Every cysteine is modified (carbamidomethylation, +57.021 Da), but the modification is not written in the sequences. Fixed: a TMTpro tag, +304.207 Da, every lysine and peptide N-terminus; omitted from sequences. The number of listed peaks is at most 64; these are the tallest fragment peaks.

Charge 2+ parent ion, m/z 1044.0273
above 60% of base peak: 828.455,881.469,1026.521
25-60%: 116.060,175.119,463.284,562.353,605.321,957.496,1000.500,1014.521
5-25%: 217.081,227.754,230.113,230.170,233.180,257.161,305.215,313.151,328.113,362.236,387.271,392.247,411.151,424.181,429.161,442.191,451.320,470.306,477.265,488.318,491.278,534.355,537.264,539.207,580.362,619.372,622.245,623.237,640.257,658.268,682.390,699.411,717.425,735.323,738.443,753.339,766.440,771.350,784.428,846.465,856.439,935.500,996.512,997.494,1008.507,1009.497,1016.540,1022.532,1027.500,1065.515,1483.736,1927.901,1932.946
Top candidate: GENPFTDSPEEEK
Assignment confidence: 99%
Alternative assignments: none
Elemental formula: C78[13C]14H141N17[15N]4O33
Theoretical neutral mass: 2086.0352 Da
Precursor error: +2.3 ppm
Explained intensity: 17%
Bonds covered: 7 of 12
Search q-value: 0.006
Organism: Homo sapiens
Measured neutral mass: 2086.040 Da
Residues the ladder does not order: P4-D7, P9-E11
Peak labels: 605.321 = b3, 463.284 = a2, 562.353 = y2-H2O, 1022.532 = y6, 1065.515 = b7, 451.320 = y1, 305.215 = whole tag, 935.500 = y5, 362.236 = b1, 491.278 = b2, 580.362 = y2

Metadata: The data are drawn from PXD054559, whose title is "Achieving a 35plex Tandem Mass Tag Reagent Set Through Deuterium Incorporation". Sampled organism(s): Homo sapiens. Cell lysis in 8 M urea/EPPS, reduction (TCEP), alkylation (iodoacetamide), chloroform-methanol precipitation, Lys-C/trypsin digestion, TMTpro/TMTproD labelling with bridge channel, pooling, Sep-Pak desalting; Orbitrap Exploris 480 / Eclipse LC-MS/MS. Sample details: material: cells. Enzymatic digestion was performed using trypsin. Precursor fragmentation: HCD.